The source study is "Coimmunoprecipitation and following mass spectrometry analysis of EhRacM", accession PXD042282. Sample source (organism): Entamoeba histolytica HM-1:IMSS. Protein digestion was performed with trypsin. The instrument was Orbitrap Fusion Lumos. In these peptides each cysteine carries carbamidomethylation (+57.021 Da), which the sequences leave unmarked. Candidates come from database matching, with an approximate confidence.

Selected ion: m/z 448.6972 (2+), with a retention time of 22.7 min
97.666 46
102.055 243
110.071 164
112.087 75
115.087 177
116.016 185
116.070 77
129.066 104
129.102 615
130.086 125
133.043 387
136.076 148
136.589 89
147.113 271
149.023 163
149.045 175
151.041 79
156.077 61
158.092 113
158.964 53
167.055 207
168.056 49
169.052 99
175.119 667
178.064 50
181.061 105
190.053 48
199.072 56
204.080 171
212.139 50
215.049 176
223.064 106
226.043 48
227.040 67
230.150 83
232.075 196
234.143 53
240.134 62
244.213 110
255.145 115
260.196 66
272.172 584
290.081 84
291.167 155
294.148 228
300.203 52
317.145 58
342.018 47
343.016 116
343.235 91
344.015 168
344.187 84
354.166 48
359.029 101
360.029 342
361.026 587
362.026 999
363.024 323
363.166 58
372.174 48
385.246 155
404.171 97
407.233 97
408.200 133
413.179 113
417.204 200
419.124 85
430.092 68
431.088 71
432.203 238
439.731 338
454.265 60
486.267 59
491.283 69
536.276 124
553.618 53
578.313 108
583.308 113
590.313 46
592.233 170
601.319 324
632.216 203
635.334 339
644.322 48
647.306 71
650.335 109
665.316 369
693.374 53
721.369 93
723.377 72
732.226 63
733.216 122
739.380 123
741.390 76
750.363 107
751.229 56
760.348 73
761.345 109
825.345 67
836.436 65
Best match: ACEELM(+15.99)K (confidence 0.90)
Calculated monoisotopic mass: 895.3779 Da
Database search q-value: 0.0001
Observed mass: 895.380 Da
Residues the ladder does not order: none
Fragment assignments: E immonium at 102.055; y1-H2O at 129.102; y1-NH3 at 130.086; C(cam) immonium at 133.043; y1 at 147.113; a2 at 204.080; y2-CH4SO at 230.150; b2 at 232.075; y2 at 294.148; y3-CH4SO at 343.235; y6-H2O 2+ at 404.171; y3 at 407.233; y6 2+ at 413.179; y4 at 536.276; y5-CH4SO at 601.319; y5-H2O at 647.306; y5 at 665.316; y6-CH4SO at 761.345; y6 at 825.345